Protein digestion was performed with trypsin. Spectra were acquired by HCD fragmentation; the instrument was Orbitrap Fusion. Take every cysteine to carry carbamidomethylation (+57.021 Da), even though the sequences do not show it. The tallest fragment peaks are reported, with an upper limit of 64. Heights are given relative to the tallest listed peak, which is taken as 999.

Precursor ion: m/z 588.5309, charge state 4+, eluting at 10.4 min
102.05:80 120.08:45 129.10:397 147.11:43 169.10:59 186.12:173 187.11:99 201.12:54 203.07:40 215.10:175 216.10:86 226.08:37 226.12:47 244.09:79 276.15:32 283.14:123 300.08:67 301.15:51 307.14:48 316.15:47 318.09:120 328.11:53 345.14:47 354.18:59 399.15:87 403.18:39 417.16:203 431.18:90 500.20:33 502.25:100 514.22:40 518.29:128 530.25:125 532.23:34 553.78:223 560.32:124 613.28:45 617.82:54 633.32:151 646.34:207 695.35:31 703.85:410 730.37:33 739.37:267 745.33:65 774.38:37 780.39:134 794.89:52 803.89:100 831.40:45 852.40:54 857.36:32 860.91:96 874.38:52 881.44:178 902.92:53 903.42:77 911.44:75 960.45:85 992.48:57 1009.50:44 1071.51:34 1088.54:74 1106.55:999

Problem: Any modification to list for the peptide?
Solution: Yes, namely a diglycine remnant of ubiquitin on K18.

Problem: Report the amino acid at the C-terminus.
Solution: It is lysine (K).

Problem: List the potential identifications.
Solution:
#1 VDSDITNEADGKPQTFDK[GG]EK (prob. 99%)

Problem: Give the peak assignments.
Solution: 147.11: y1, 276.15: y2, 518.29: y3, 633.32: y4, 780.39: y5, 881.44: y6, 1009.50: y7, 1106.55: y8, 553.78: y8(2+), 617.82: y9(2+), 646.34: y10(2+), 703.85: y11(2+), 739.37: y12(2+), 803.89: y13(2+), 860.91: y14(2+), 911.44: y15(2+), 215.10: b2, 417.16: b4, 530.25: b5, 745.33: b7, 874.38: b8, 129.10: y1-H2O, 1088.54: y8-H2O, 730.37: y12-H2O(2+), 794.89: y13-H2O(2+), 852.40: y14-NH3(2+), 902.92: y15-NH3(2+), 613.28: b6-H2O, 857.36: b8-NH3, 187.11: a2, 502.25: a5, 186.12: internal GK, 203.07: internal DS, 216.10: internal TN, 226.08: internal NE-H2O, 226.12: internal PQ, 244.09: internal NE, 300.08: internal DSD-H2O, 301.15: internal DGK, 316.15: internal SDI, 318.09: internal DSD, 345.14: internal TNE, 431.18: internal DSDI, 831.40: internal PQTFDK[GG], 102.05: Imm-E, 120.08: Imm-F, 903.42: y15-NH3(2+) iso1

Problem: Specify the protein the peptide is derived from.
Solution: Interferon-inducible GTPase 1 (Iigp1, Q9QZ85), residues 185 to 204.

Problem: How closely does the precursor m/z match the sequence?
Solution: Against the calculated m/z of 588.5304, the error is +0.9 ppm.

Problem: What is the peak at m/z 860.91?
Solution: Peak m/z 860.91 -> y14(2+): the last 14 residues (NEADGKPQTFDKEK), charge 2+.

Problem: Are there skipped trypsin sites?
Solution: None.